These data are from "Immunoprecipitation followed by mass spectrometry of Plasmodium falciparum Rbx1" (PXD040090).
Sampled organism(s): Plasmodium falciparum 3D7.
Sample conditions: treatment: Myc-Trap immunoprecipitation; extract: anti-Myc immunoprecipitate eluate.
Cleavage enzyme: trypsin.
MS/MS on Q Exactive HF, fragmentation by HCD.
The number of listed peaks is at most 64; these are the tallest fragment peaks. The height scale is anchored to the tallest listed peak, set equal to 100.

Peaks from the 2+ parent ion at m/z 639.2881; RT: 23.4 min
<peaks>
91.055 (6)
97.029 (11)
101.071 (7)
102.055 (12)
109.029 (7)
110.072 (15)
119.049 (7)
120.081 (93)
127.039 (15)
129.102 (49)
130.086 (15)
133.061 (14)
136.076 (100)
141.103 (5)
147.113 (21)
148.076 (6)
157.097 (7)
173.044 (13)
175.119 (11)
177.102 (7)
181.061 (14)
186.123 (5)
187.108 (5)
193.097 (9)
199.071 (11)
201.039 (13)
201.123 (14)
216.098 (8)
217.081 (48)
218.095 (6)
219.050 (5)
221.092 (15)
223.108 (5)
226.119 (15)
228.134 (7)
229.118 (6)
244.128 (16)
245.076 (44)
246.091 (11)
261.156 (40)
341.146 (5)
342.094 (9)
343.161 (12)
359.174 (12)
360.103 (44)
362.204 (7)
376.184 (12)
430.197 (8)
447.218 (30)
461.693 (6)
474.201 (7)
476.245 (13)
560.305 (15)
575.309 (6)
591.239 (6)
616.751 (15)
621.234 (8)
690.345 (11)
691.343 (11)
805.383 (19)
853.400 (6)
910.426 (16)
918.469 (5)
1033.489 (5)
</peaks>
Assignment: DEDLNMIADNK
How sure: 99%
Also possible: -
Modified residues: none
Chemical formula: C51H84N14O22S
Intensity explained: 43%
Bond coverage: 9 of 10
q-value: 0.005
Protein match: VPS13 domain-containing protein, putative (PF3D7_1346400, C0H5H6)
Species: Plasmodium falciparum
Neutral mass: 1276.562 Da
Residues whose order the peaks leave open: D1-E2
Identified fragments:
<peaks>
91.055 (6) [?]
97.029 (11) [?]
101.071 (7) [?]
102.055 (12) [Imm-E]
109.029 (7) [?]
110.072 (15) [?]
119.049 (7) [?]
120.081 (93) [?]
127.039 (15) [?]
129.102 (49) [y1-H2O]
130.086 (15) [y1-NH3]
133.061 (14) [?]
136.076 (100) [?]
141.103 (5) [?]
147.113 (21) [y1]
148.076 (6) [?]
157.097 (7) [?]
173.044 (13) [?]
175.119 (11) [?]
177.102 (7) [?]
181.061 (14) [?]
186.123 (5) [?]
187.108 (5) [?]
193.097 (9) [?]
199.071 (11) [?]
201.039 (13) [?]
201.123 (14) [?]
216.098 (8) [?]
217.081 (48) [a2]
218.095 (6) [?]
219.050 (5) [?]
221.092 (15) [?]
223.108 (5) [?]
226.119 (15) [?]
228.134 (7) [?]
229.118 (6) [?]
244.128 (16) [y2-NH3]
245.076 (44) [b2]
246.091 (11) [?]
261.156 (40) [y2]
341.146 (5) [?]
342.094 (9) [b3-H2O]
343.161 (12) [internal-DLN]
359.174 (12) [internal-LNM]
360.103 (44) [b3]
362.204 (7) [?]
376.184 (12) [y3]
430.197 (8) [y4-NH3]
447.218 (30) [y4]
461.693 (6) [?]
474.201 (7) [internal-DLNM]
476.245 (13) [?]
560.305 (15) [y5]
575.309 (6) [?]
591.239 (6) [?]
616.751 (15) [?]
621.234 (8) [?]
690.345 (11) [?]
691.343 (11) [y6]
805.383 (19) [y7]
853.400 (6) [?]
910.426 (16) [?]
918.469 (5) [y8]
1033.489 (5) [y9]
</peaks>